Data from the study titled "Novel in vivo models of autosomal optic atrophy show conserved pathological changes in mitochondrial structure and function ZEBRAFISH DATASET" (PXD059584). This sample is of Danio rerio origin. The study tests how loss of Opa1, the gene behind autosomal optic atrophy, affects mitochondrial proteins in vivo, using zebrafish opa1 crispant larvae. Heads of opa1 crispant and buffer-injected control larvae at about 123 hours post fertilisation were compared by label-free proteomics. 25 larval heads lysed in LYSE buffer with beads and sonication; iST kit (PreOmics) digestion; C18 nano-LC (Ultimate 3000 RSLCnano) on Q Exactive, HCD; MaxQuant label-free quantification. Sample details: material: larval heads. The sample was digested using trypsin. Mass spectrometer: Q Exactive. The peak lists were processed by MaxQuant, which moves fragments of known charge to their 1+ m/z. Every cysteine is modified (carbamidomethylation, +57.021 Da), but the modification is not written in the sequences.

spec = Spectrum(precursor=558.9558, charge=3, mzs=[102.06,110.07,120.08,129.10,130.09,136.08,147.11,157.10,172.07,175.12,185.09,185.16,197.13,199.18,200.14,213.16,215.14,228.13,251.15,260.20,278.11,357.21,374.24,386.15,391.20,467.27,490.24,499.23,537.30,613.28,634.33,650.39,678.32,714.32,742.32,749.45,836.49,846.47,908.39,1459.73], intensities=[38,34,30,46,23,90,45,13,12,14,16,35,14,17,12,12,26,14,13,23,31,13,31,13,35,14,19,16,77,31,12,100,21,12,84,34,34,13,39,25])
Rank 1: M[+15.9949]THLNEPSVLYNLK
Estimated confidence: 80%
Other contenders: MTH[+15.9949]LNEPSVLYNLK [15%]
Positional isomers that this scan does not fully resolve.
Peak identities for the first candidate: 102.06 -> immonium E | 110.07 -> immonium H | 129.10 -> y1-H2O | 130.09 -> y1-NH3 | 136.08 -> immonium Y | 147.11 -> y1 | 185.09 -> b2-CH4SO | 185.16 -> internal VL-CO | 200.14 -> internal LN-CO | 213.16 -> internal VL | 228.13 -> internal LN | 251.15 -> internal HL | 260.20 -> y2 | 278.11 -> internal YN | 357.21 -> y3-NH3 | 374.24 -> y3 | 386.15 -> b3 | 391.20 -> internal LYN | 467.27 -> y8++ | 499.23 -> b4 | 537.30 -> y4 | 613.28 -> b5 | 650.39 -> y5 | 678.32 -> b6-CH4SO | 714.32 -> a6 | 742.32 -> b6 | 749.45 -> y6 | 836.49 -> y7 | 908.39 -> b8-H2O